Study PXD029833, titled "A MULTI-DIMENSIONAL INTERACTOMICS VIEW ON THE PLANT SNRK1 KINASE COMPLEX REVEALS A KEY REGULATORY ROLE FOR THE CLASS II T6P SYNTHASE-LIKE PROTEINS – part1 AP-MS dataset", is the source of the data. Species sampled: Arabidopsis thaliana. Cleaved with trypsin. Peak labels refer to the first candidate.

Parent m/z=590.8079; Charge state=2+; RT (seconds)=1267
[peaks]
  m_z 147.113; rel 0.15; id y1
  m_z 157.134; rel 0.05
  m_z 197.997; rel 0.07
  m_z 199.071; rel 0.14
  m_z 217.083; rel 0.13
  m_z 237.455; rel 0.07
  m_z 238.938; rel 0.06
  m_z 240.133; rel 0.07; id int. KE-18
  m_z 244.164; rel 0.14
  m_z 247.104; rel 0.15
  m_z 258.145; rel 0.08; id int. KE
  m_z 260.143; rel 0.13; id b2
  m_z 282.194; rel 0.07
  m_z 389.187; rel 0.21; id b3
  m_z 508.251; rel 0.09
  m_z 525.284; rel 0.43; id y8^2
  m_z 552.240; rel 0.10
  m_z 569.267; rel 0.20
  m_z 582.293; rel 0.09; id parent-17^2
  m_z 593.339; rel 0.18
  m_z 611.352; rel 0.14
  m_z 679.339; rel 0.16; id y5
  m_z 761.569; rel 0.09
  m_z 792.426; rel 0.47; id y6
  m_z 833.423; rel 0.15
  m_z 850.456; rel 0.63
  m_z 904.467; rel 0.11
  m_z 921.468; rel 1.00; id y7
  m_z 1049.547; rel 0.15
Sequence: MKEIQEQFK
Probability: 99%
Error: +4.6 ppm
Cleavages seen: 5 of 8
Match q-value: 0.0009
Order not fixed by the main ion series: Q5-F8